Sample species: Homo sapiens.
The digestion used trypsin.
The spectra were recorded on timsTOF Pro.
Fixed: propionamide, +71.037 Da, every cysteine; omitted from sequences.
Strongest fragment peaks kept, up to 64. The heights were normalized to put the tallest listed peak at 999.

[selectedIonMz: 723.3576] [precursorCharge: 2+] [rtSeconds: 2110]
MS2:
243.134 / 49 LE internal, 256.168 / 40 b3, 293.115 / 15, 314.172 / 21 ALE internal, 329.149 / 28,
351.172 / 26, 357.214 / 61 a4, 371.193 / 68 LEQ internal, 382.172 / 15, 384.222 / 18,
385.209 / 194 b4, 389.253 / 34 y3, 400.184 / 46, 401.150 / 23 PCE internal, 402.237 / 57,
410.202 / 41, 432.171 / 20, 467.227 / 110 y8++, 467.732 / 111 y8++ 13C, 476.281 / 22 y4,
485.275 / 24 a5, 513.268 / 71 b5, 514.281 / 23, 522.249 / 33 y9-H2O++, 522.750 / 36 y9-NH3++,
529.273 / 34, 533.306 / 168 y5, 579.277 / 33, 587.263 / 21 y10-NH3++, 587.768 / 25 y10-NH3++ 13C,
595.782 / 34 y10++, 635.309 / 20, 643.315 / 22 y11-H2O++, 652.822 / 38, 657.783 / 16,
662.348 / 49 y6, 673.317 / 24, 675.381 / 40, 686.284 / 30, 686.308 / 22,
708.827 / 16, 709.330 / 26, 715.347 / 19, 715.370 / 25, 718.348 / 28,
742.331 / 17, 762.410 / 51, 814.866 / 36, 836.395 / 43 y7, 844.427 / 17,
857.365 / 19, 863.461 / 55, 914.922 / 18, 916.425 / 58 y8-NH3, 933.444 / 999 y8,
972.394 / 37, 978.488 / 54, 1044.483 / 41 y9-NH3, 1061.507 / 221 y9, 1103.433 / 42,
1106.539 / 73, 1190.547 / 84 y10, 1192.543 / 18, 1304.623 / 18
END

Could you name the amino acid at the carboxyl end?
Arginine (R).

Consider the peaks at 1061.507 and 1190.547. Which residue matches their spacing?
The residue matching the gap of 129.040 is glutamate (E), residue mass 129.043.

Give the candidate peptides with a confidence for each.
AALEQPCEGSLTR (high, 99%)

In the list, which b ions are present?
b3, b4 and b5.

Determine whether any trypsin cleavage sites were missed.
None.

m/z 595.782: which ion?
m/z 595.782 is due to y10++, that is, the last 10 residues (EQPCEGSLTR), charge 2+.

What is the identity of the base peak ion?
Ion y8 is the peak at m/z 933.444: the last 8 residues (PCEGSLTR), charge 1+.